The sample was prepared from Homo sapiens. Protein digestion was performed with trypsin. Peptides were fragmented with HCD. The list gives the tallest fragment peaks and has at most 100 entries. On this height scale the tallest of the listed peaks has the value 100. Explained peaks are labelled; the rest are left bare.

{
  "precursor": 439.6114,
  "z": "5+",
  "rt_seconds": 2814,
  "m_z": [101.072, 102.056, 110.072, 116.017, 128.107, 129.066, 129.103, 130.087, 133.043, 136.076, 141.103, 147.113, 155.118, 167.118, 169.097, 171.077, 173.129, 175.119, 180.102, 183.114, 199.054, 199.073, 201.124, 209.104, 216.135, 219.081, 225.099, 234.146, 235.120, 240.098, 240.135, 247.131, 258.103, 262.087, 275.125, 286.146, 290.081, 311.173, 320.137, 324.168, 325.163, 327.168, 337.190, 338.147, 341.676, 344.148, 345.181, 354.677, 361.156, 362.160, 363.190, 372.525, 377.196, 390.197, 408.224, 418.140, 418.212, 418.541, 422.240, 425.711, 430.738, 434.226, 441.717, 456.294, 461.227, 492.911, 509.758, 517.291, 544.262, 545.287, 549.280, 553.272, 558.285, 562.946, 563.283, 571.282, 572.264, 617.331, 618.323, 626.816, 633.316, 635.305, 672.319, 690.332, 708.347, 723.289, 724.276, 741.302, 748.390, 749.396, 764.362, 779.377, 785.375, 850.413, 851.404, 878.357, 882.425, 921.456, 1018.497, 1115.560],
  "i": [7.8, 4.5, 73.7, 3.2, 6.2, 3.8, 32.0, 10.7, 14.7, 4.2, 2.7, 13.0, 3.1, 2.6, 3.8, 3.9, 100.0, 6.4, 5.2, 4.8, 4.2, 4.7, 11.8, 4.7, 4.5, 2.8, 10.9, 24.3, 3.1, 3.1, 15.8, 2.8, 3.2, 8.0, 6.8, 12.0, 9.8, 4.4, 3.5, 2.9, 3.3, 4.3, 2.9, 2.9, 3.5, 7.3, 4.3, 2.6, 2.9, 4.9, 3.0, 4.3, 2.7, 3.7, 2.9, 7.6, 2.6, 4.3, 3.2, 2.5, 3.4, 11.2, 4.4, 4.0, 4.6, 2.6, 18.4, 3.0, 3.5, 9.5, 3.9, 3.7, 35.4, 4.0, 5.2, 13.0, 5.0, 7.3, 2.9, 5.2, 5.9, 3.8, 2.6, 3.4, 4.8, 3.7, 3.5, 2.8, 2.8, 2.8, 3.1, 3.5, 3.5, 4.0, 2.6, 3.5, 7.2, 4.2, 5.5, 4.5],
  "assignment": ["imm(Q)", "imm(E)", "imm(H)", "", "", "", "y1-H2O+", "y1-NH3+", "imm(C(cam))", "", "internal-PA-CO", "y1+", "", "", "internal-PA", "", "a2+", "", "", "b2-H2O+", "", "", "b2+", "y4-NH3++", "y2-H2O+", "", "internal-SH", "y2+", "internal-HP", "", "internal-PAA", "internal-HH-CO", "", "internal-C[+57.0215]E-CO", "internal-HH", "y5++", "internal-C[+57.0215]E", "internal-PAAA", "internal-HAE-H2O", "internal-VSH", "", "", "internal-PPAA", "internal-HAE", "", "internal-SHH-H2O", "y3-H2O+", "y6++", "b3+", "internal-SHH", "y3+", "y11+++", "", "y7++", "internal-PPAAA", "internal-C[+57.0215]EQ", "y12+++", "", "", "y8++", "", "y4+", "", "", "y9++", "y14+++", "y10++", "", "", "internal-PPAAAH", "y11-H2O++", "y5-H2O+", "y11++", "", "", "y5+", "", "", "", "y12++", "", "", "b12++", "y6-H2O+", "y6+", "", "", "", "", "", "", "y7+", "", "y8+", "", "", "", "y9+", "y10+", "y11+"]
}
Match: SLC[+57.0215]EQVSHHPPAAAHHAESK picked at isotope +1
Estimated probability: 90%
Mods: carbamidomethylation on C3
Chemical formula: C92H141N31O30S
Calculated mass: 2192.0181 Da
From protein: Oxysterol-binding protein 1 (OSBP, P22059)
Residues: 515-534
Taxon: Homo sapiens
Order taken from the database: S1-L2, E4-V6, S7-H8